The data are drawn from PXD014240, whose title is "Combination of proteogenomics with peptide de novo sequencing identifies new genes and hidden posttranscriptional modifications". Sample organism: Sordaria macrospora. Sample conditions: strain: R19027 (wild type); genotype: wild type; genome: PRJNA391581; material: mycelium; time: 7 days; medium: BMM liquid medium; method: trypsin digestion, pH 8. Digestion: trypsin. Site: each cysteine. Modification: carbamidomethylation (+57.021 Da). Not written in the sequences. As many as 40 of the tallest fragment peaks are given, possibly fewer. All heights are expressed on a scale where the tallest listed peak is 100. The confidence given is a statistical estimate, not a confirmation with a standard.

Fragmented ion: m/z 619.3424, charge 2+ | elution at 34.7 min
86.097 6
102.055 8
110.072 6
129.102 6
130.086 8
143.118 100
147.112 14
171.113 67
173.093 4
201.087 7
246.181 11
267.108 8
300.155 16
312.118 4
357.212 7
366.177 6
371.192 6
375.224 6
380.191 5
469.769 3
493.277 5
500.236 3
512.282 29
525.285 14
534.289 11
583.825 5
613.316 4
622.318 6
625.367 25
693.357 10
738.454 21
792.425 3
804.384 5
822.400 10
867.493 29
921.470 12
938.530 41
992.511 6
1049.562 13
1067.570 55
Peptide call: AVEAELLHEVK [high]
PTMs: none; Chemical formula: C55H92N14O18; Calculated monoisotopic mass: 1236.6714 Da; Bond coverage: 10 of 10; Taxon: Sordaria macrospora; Precursor neutral mass: 1236.670 Da; Stretches of unproven order: none
Peak identities:
86.097 6 immonium L/I
102.055 8 immonium E
110.072 6 immonium H
129.102 6 y1-18
130.086 8 y1-17
143.118 100 a2
147.112 14 y1
171.113 67 b2
173.093 4 internal-EA-28
201.087 7 internal-EA
246.181 11 y2
267.108 8 internal-HE
300.155 16 b3
312.118 4 n/a
357.212 7 y3-18
366.177 6 internal-HEV
371.192 6 b4
375.224 6 y3
380.191 5 internal-LHE
469.769 3 y8^2
493.277 5 internal-ELLH
500.236 3 b5
512.282 29 y4
525.285 14 y9-18^2
534.289 11 y9^2
583.825 5 y10^2
613.316 4 b6
622.318 6 n/a
625.367 25 y5
693.357 10 n/a
738.454 21 y6
792.425 3 n/a
804.384 5 n/a
822.400 10 n/a
867.493 29 y7
921.470 12 n/a
938.530 41 y8
992.511 6 b9
1049.562 13 y9-18
1067.570 55 y9